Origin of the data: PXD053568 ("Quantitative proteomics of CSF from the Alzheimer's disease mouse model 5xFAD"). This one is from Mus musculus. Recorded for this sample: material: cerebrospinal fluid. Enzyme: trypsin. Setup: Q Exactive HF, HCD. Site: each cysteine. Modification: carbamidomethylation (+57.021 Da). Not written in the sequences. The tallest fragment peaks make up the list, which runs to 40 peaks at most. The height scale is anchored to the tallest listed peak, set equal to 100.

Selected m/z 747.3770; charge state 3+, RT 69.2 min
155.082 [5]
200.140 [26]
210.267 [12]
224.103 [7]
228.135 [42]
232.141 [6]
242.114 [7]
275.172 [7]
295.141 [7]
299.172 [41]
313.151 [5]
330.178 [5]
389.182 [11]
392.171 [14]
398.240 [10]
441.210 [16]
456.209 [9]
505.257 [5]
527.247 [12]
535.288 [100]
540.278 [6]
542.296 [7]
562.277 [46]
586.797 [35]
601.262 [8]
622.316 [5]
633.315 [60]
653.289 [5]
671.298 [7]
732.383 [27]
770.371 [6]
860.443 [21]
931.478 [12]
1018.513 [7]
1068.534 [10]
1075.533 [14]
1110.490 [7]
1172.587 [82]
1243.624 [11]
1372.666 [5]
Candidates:
- NLAVGSPSAAEAPGSAQVAGLCGR, probability 99%
Modified residues: only the fixed ones | Monoisotopic mass: 2239.1015 Da | Precursor error: +3.4 ppm | Matched intensity: 76% | Measured neutral mass: 2239.109 Da
Identified fragments: 232.141 y2 | 392.171 y3 | 505.257 y4 | 562.277 y5 | 633.315 y6 | 732.383 y7 | 860.443 y8 | 931.478 y9 | 1018.513 y10 | 1075.533 y11 | 1172.587 y12 | 586.797 y12^2+ | 1243.624 y13 | 622.316 y13^2+ | 1372.666 y14 | 228.135 b2 | 299.172 b3 | 398.240 b4 | 542.296 b6 | 1068.534 b12 | 200.140 a2 | 155.082 int PG | 224.103 int GSP-H2O | 242.114 int GSP | 313.151 int APGS | 441.210 int PGSAQ | 456.209 int PSAAE | 527.247 int PSAAEA | 540.278 int PGSAQV